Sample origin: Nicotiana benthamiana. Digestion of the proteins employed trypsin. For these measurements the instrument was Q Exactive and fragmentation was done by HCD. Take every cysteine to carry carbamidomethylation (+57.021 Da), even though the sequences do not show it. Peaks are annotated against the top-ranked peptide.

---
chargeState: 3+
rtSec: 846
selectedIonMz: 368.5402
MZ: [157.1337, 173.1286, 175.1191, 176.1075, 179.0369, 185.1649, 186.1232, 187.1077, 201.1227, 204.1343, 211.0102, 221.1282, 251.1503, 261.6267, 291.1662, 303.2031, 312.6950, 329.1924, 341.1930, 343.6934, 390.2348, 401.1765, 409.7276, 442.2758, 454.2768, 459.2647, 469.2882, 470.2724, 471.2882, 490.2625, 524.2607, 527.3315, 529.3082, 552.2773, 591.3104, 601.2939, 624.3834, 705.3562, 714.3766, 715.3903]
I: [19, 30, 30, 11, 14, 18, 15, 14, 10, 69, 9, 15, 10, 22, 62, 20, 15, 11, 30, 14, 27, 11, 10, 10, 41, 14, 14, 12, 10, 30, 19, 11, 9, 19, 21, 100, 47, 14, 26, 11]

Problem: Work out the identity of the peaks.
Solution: a2 173.1286, y2-18 186.1232, y2-17 187.1077, b2 201.1227, y2 204.1343, y3 291.1662, y4 390.2348, internal RED 401.1765, b5 601.2939, b6 714.3766

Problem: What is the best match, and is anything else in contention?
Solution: SLREDIVSGK
ID confidence: near certain, 99%

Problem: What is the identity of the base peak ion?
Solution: The peak at m/z 601.2939 belongs to b5, i.e. the first 5 residues (SLRED), charge 1+.

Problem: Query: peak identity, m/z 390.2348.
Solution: That's y4 at m/z 390.2348, in other words the last 4 residues (VSGK), charge 1+.

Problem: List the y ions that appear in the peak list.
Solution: y2, y3 and y4.